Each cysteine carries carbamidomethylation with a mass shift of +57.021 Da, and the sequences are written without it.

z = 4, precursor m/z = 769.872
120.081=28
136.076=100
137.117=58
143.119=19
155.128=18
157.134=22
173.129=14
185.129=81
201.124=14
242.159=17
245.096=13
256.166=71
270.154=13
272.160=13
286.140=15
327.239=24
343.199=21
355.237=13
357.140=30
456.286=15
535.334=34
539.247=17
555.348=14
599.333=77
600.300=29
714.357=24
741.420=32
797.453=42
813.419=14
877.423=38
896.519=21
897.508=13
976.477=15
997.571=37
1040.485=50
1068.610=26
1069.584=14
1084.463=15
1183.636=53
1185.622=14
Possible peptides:
#1 K[Label:13C(6)15N(2)]FPVFNPATEEELCQVEEGDK[Label:13C(6)15N(2)]EDVDK[Label:13C(6)15N(2)]	0.50
Labelled peaks:
120.081=28 [imm. F]
136.076=100 [unassigned]
137.117=58 [y_1-H2O]
143.119=19 [unassigned]
155.128=18 [y_1]
157.134=22 [unassigned]
173.129=14 [unassigned]
185.129=81 [unassigned]
201.124=14 [unassigned]
242.159=17 [unassigned]
245.096=13 [unassigned]
256.166=71 [unassigned]
270.154=13 [y_2]
272.160=13 [unassigned]
286.140=15 [unassigned]
327.239=24 [unassigned]
343.199=21 [unassigned]
355.237=13 [unassigned]
357.140=30 [unassigned]
456.286=15 [unassigned]
535.334=34 [unassigned]
539.247=17 [unassigned]
555.348=14 [unassigned]
599.333=77 [unassigned]
600.300=29 [unassigned]
714.357=24 [unassigned]
741.420=32 [b_6]
797.453=42 [unassigned]
813.419=14 [unassigned]
877.423=38 [unassigned]
896.519=21 [unassigned]
897.508=13 [unassigned]
976.477=15 [unassigned]
997.571=37 [unassigned]
1040.485=50 [unassigned]
1068.610=26 [unassigned]
1069.584=14 [unassigned]
1084.463=15 [y_18 2+]
1183.636=53 [unassigned]
1185.622=14 [unassigned]

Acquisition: The sample: organism: Homo sapiens; hepatitis C virus; strain: Huh7.5; material: cell lysate streptavidin pull-down; extract: biotinylated proteins, streptavidin enrichment, in-gel trypsin digest. The digest was prepared with trypsin. Precursors were fragmented using HCD; instrument: Q Exactive.